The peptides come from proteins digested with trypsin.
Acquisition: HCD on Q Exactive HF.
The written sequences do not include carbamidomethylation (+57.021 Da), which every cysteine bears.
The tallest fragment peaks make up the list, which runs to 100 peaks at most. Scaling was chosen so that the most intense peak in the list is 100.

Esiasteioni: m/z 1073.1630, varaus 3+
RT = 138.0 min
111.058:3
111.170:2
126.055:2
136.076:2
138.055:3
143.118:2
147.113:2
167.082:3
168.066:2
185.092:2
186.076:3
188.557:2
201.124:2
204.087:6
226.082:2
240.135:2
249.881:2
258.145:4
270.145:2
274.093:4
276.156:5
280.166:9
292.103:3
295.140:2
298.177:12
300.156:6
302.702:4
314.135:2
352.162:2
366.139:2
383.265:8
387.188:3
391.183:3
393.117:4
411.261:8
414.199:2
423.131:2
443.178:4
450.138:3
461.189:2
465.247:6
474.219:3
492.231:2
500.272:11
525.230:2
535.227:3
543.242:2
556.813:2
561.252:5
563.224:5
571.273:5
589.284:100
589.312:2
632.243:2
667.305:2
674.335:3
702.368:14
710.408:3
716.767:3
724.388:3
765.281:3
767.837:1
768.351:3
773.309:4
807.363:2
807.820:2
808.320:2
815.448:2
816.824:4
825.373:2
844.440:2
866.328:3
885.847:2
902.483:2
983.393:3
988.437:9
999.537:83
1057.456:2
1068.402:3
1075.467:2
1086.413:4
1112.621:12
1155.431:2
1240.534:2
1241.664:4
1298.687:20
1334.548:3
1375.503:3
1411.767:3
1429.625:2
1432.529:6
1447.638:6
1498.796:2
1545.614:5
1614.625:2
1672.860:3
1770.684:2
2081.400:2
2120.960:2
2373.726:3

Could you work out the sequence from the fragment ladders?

For the precursor at m/z 1073.1630 in charge state 3+, the neutral mass is 3216.467 Da.

Reading from the C-terminal end, the y series starts at water plus a proton (19.018):
y1 147.113: +128.095 = K
y2 276.156: +129.043 = E
y3 391.183: +115.027 = D
y4 492.231: +101.048 = T
y5 589.284: +97.053 = P
y6 702.368: +113.084 = L/I
y7 815.448: +113.080 = L/I
y8 902.483: +87.035 = S
y9 999.537: +97.054 = P
y10 1112.621: +113.084 = L/I
y11 1241.664: +129.043 = E
y12 1298.687: +57.023 = G
y13 1411.767: +113.080 = L/I
y14 1498.796: +87.029 = S
y16 1672.860: +174.064 = tentatively S + S
From the last y ion to the intact peptide (MH+): 1544.61 = a gap, left open

For the b series, read from the N-terminus and start from a proton (1.007):
b(n) 393.117: +392.110 = a gap, left open
b(n) 450.138: +57.021 = G
b(n) 563.224: +113.086 = L/I
b(n) 765.281: +202.057 = perhaps D + S (order unknown)
b(n) 866.328: +101.047 = T
b(n) 1086.413: +220.085 = perhaps G + Y (order unknown)
b(n) 1375.503: +289.090 = perhaps C(+57.02) + E (order unknown)
b(n) 1432.529: +57.026 = G
b(n) 1545.614: +113.085 = L/I

These steps get as far as [392.110 Da]GL[202.057 Da]T[220.085 Da][289.090 Da]GL[174.064 Da]SLGELPSLLPTDEK, leaving the gaps open. L stands for leucine or isoleucine, which have the same mass.

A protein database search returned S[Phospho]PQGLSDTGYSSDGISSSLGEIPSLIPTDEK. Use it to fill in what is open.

S[Phospho]PQ accounts for the 392.110 gap (calc. 392.110).
SD accounts for the 202.057 gap (calc. 202.059).
GY accounts for the 220.085 gap (calc. 220.085).
SSD accounts for the 289.090 gap (calc. 289.091).
SS accounts for the 174.064 gap (calc. 174.064).
Calculated mass 3216.460 Da; observed 3216.467 Da.

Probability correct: 0.98
Interpreted peaks: 147.11 = y1, 276.16 = y2, 391.18 = y3, 492.23 = y4, 589.28 = y5, 702.37 = y6, 815.45 = y7, 902.48 = y8, 999.54 = y9, 500.27 = y9^2, 1112.62 = y10, 556.81 = y10^2, 1241.66 = y11, 1298.69 = y12, 1411.77 = y13, 1498.80 = y14, 1672.86 = y16, 393.12 = b3, 450.14 = b4, 563.22 = b5, 765.28 = b7, 866.33 = b8, 1086.41 = b10, 1375.50 = b13, 1432.53 = b14, 1545.61 = b15, 258.15 = y2-H2O, 474.22 = y4-H2O, 571.27 = y5-H2O, 167.08 = b2-H3PO4, 352.16 = b4-H3PO4, 465.25 = b5-H3PO4, 632.24 = b6-H2O, 667.31 = b7-H3PO4, 768.35 = b8-H3PO4, 825.37 = b9-H3PO4, 988.44 = b10-H3PO4, 1068.40 = b10-H2O, 1075.47 = b11-H3PO4, 1155.43 = b11-H2O, 1334.55 = b14-H3PO4, 1447.64 = b15-H3PO4, 1614.63 = b16-H2O, 2120.96 = b22-H3PO4, 535.23 = a5, 185.09 = internal-PS, 201.12 = internal-LS, 280.17 = internal-IPS-H2O, 298.18 = internal-IPS, 300.16 = internal-LGE, 314.14 = internal-PTD, 387.19 = internal-SLGE, 411.26 = internal-IPSL, 443.18 = internal-PTDE, 136.08 = imm. Y